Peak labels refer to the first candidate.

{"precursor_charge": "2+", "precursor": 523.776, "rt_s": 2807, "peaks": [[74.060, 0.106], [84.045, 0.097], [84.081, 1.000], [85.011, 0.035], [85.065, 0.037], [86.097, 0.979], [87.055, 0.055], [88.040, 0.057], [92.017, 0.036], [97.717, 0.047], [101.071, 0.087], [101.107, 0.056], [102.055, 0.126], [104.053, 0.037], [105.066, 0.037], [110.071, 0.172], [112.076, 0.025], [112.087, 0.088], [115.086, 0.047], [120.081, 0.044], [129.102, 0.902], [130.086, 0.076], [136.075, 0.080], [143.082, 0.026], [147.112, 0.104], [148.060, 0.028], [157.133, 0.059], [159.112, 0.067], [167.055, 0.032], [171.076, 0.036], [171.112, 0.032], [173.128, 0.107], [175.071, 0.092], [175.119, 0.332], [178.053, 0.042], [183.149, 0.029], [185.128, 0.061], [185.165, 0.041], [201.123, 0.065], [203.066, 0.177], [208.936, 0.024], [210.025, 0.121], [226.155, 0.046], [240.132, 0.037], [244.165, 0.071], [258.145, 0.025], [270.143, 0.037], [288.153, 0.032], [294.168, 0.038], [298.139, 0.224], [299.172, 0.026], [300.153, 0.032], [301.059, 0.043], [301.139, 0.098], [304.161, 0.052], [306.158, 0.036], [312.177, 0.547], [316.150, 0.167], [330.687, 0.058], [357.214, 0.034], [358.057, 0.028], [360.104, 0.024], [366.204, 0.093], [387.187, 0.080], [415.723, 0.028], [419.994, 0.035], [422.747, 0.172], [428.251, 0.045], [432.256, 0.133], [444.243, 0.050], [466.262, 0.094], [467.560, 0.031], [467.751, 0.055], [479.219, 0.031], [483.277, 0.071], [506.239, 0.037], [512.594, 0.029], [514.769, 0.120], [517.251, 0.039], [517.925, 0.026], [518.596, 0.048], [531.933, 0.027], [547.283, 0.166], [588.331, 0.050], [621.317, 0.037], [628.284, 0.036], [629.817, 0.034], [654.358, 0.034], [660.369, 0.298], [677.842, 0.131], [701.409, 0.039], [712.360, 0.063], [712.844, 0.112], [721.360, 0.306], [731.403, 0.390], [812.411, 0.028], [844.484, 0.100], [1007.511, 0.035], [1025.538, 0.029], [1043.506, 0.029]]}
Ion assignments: 175.12 is y1 | 304.16 is y2 | 432.26 is y3 | 547.28 is y4 | 660.37 is y5 | 330.69 is y5^2 | 731.40 is y6 | 366.20 is y6^2 | 844.48 is y7 | 422.75 is y7^2 | 466.26 is y8^2 | 203.07 is b2 | 316.15 is b3 | 387.19 is b4 | 298.14 is b3-H2O | 88.04 is a1 | 175.07 is a2 | 288.15 is a3 | 514.77 is precursor-H2O^2 | 300.15 is internal ALD | 357.21 is internal LDK | 428.25 is internal ALDK | 84.05 is imm(E-H2O) | 84.08 is imm(K-NH3) | 86.10 is imm(L/I) | 101.11 is imm(K) | 102.06 is imm(E) | 112.09 is imm(R-NH3)
Putative IDs: {"DSLALDKER": 0.99}
Formula: C43H75N13O17
Monoisotopic mass: 1045.5404 Da
Explained intensity: 50%
Cleavages seen: 8 of 8
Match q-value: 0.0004
Source protein: Zinc finger CCCH domain-containing protein 13 (ZC3H13, Q5T200)
Location: 1408-1416
Species: Homo sapiens

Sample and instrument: Species listed for the study: Homo sapiens and Mus musculus. Digest: trypsin. The peptides were measured on Q Exactive.